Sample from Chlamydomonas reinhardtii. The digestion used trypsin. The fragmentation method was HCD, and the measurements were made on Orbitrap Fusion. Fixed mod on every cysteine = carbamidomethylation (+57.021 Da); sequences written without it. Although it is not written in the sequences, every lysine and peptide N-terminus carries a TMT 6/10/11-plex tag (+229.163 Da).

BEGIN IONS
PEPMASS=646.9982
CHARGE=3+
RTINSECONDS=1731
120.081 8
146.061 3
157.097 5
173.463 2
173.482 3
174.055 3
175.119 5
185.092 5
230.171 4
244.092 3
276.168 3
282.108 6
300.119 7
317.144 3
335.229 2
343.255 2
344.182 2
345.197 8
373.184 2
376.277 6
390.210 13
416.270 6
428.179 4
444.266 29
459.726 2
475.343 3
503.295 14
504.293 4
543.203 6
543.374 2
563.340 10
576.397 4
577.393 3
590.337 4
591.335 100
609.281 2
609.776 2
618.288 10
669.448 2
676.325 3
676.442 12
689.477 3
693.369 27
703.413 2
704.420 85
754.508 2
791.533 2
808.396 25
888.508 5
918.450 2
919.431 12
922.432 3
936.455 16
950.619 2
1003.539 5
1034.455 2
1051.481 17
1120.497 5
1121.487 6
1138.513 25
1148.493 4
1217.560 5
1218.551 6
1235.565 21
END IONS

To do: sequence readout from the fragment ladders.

The precursor ion at m/z 646.9982 carries charge 3+, so its neutral mass is 1937.973 Da.

For the y series, read from the C-terminus and start from water plus a proton (19.018):
y1 175.119: +156.101 = R
y2 276.168: +101.049 = T
y3 390.210: +114.042 = N
y4 503.295: +113.085 = L/I
y5 693.369: +190.074 = W(+3.99)
y6 808.396: +115.027 = D
y7 936.455: +128.059 = Q
y8 1051.481: +115.026 = D
y9 1138.513: +87.032 = S
y10 1235.565: +97.052 = P
Interval from the last y ion to the full peptide (MH+): 703.42 = a gap that this step does not resolve

Take a proton (1.007) as the start and read the b series from the N-terminus:
b1 345.197: +344.190 = D with the terminal +229.16
b2 444.266: +99.069 = V
b3 591.335: +147.069 = F
b4 704.420: +113.085 = L/I
b6 888.508: +184.088 = a gap (could be P + S, in either order)
b7 1003.539: +115.031 = D

Matched to DVFLPSDQDW[Trp->Kynurenin]LNTR, 1937.969 Da calc. The ladders do not distinguish L from I.

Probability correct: 90%
Fragment matches: F immonium (120.08) | PS-CO internal (157.10) | y1 (175.12) | PS internal (185.09) | whole tag (230.17) | DQ internal (244.09) | y2 (276.17) | PSD-H2O internal (282.11) | PSD internal (300.12) | b1 (345.20) | y3-NH3 (373.18) | y3 (390.21) | a2 (416.27) | PSDQ internal (428.18) | b2 (444.27) | y7-H2O++ (459.73) | y4 (503.30) | PSDQD internal (543.20) | a3 (563.34) | b3 (591.34) | y10-H2O++ (609.28) | y10-NH3++ (609.78) | y10++ (618.29) | y5 (693.37) | b4 (704.42) | y6 (808.40) | b6 (888.51) | y7-H2O (918.45) | y7-NH3 (919.43) | y7 (936.46) | b7 (1003.54) | y8-NH3 (1034.46) | y8 (1051.48) | y9-H2O (1120.50) | y9-NH3 (1121.49) | y9 (1138.51) | y10-H2O (1217.56) | y10-NH3 (1218.55) | y10 (1235.57)